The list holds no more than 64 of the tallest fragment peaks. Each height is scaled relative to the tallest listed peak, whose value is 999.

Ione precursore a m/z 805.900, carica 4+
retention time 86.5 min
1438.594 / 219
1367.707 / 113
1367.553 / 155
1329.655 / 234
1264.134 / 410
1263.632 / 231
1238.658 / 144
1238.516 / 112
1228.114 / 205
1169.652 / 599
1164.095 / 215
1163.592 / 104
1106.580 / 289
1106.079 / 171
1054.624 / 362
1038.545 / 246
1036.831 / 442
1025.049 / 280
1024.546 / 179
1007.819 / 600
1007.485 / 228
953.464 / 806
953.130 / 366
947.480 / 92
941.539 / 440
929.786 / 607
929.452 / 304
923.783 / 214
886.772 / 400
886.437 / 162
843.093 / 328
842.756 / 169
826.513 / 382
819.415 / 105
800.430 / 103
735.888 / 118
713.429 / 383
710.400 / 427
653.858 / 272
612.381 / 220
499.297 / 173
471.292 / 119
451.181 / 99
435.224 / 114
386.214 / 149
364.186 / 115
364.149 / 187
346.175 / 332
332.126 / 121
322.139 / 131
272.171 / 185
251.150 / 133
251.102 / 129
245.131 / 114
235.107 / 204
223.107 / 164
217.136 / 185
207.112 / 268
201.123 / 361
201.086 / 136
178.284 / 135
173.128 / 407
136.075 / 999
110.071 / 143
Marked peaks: 272.171 y2 | 386.214 y3 | 499.297 y4 | 612.381 y5 | 713.429 y6 | 826.513 y7 | 941.539 y8 | 1054.624 y9 | 1169.652 y10 | 653.858 y11++ | 710.400 y12++ | 1024.546 y17++ | 1106.079 y18++ | 1163.592 y19++ | 1228.114 y20++ | 1263.632 y21++ | 842.756 y21+++ | 886.437 y22+++ | 929.452 y23+++ | 953.130 y24+++ | 1007.485 y25+++ | 201.123 b2 | 364.186 b3 | 435.224 b4 | 346.175 b3-H2O | 173.128 a2 | 201.086 int(AE) | 207.112 int(YA-CO) | 223.107 int(SY-CO) | 235.107 int(YA) | 251.102 int(SY) | 251.150 int(IH) | 322.139 int(SYA) | 332.126 int(AEM) | 364.149 int(YAE) | 451.181 int(SYAE) | 110.071 immonium H | 136.075 immonium Y | 843.093 y21+++ 13C | 886.772 y22+++ 13C | 929.786 y23+++ 13C | 953.464 y24+++ 13C | 1007.819 y25+++ 13C | 1025.049 y17++ 13C | 1106.580 y18++ 13C | 1164.095 y19++ 13C | 1264.134 y21++ 13C
Candidate sequences: {"LSYAEMAEDYPRYPDIHDLDLTLLNPR": "high"}
Formula: C144H218N36O46S
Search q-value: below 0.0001
Protein's organism: Homo sapiens

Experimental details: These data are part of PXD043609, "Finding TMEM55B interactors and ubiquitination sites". Source species: Homo sapiens. The sample: strain: U2OS; material: cells; genotype: overexpression of TMEM55B-GFP; extract: GFP immunoprecipitation, gel bands. Protease for the digest: trypsin. The peptide ions were fragmented by HCD; the mass spectrometer was Orbitrap Fusion Lumos.